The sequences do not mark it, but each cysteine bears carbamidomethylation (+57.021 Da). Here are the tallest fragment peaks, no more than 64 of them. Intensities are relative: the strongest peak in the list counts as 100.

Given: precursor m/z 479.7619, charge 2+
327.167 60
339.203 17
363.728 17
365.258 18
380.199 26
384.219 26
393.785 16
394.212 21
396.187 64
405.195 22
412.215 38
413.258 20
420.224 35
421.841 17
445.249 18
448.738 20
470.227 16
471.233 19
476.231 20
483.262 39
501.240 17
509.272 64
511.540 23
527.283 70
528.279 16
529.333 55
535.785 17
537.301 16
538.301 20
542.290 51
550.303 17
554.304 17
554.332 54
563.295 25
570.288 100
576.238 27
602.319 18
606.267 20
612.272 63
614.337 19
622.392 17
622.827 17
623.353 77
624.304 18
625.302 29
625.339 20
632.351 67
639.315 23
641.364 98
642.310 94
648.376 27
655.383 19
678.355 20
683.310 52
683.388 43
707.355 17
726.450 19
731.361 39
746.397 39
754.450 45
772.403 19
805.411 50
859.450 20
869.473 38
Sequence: VKPSAASIDA
Match confidence: 0.99
Theoretical neutral mass: 957.5131 Da | Mass error: -4.0 ppm | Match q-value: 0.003 | From protein: Streptavidin (P22629) | Protein's organism: Streptomyces avidinii | Termini: one end was not made by the enzyme
Labelled peaks: 405.195 y4 | 476.231 y5 | 537.301 b6-NH3 | 554.332 b6 | 623.353 b7-H2O | 641.364 b7 | 726.450 a8 | 731.361 y8 | 754.450 b8 | 859.450 y9 | 869.473 b9

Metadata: The sample was prepared from Homo sapiens. The sample: strain: FreeStyle 293-F; material: cells; treatment: vehicle (DMSO); time: 10 min. The protein sample was treated with trypsin for digestion.